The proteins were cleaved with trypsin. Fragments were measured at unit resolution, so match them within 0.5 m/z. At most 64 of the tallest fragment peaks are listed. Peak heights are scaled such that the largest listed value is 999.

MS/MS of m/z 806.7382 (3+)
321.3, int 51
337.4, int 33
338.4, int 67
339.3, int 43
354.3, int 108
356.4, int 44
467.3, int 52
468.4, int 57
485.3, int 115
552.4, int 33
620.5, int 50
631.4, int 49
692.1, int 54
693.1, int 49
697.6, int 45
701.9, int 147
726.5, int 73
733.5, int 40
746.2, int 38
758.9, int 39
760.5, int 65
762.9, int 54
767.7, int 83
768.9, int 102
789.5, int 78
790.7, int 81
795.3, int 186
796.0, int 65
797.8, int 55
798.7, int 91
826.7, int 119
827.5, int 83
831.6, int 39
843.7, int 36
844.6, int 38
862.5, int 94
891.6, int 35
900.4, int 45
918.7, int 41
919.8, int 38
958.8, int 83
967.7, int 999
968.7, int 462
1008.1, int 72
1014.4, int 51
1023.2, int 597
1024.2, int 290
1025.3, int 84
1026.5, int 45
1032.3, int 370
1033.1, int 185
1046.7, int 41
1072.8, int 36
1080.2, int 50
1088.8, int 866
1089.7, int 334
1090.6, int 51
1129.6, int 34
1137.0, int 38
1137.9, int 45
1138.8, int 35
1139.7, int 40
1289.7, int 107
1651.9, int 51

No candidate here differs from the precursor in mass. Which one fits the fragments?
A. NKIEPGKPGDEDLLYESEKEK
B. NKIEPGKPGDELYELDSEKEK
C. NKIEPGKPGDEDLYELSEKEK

NKIEPGKPGDEDLYELSEKEK, option C.

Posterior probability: 0.99
Identified fragments:
mz,ion
620.5,y5
733.5,y6
862.5,y7
692.1,y11++
1651.9,y14
826.7,y14++
967.7,y17++
1032.3,y18++
1088.8,y19++
356.4,b3
485.3,b4
767.7,b7
697.6,b13++
843.7,b15++
900.4,b16++
1008.1,b18++
844.6,y7-H2O
958.8,y17-H2O++
1023.2,y18-H2O++
338.4,b3-H2O
467.3,b4-H2O
768.9,y20+++ or y13-H2O++